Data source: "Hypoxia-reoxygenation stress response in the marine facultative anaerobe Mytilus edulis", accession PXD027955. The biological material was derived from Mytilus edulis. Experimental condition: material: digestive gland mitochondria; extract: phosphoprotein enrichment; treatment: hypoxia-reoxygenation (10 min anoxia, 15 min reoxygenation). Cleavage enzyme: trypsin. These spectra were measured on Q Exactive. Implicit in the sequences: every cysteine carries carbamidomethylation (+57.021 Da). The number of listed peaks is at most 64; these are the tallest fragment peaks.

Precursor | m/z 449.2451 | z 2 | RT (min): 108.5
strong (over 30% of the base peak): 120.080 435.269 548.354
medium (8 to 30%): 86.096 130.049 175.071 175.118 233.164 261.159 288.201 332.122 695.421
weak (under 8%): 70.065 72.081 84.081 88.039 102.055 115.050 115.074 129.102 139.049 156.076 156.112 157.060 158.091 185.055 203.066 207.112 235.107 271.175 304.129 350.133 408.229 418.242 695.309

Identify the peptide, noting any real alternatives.
DSFLFIR
Assignment confidence: 99%
Runners-up: none found

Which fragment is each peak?
120.08 immonium F
548.35 y4
435.27 y3
175.07 a2
695.42 y5
175.12 y1
86.10 immonium L/I
233.16 internal FL-CO
261.16 internal FL
332.12 b3-H2O
288.20 y2
207.11 internal SF-CO
203.07 b2
271.18 y2-NH3
418.24 y3-NH3
88.04 a1
350.13 b3
185.06 b2-H2O
408.23 internal FLF
158.09 y1-NH3
235.11 internal SF

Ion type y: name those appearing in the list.
y1, y2, y3, y4 and y5.

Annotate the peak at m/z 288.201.
The m/z 288.201 peak is y2, meaning the last 2 residues (IR), charge 1+.